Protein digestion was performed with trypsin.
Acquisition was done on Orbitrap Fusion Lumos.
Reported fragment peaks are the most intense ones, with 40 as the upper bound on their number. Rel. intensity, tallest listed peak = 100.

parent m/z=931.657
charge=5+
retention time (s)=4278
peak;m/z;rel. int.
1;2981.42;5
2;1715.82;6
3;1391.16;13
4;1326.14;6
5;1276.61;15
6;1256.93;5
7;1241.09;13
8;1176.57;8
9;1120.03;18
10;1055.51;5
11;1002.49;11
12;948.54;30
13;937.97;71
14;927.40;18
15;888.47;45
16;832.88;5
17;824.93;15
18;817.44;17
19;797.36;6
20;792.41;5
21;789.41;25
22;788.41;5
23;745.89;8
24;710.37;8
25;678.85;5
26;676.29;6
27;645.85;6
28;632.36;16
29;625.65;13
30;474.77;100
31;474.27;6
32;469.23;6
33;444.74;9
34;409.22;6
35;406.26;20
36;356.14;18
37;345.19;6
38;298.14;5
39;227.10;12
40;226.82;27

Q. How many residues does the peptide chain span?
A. The peptide is 36 residues long.

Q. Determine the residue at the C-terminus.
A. K (lysine).

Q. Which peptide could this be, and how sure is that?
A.
#1 (+304.21)-TPEGQAPEEIIMDQHEEIEAVEPEASAEQVDPRDEK(+304.21) [0.99]

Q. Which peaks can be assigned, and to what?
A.
227.10,int PE
298.14,int APE
356.14,int PEE
406.26,b1
469.23,int PEEI
474.77,y5^2
625.65,y14^3
632.36,b3
645.85,y8^2
710.37,y9^2
745.89,y10^2
789.41,y11^2
817.44,b5
824.93,y12^2
888.47,b6
937.97,y14^2
948.54,y5
1002.49,y15^2
1055.51,b16^2
1120.03,b17^2
1176.57,b18^2
1241.09,b19^2
1276.61,b20^2
1326.14,b21^2

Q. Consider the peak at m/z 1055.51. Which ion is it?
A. Ion b16^2 is the peak at m/z 1055.51: the first 16 residues (TPEGQAPEEIIMDQHE), charge 2+.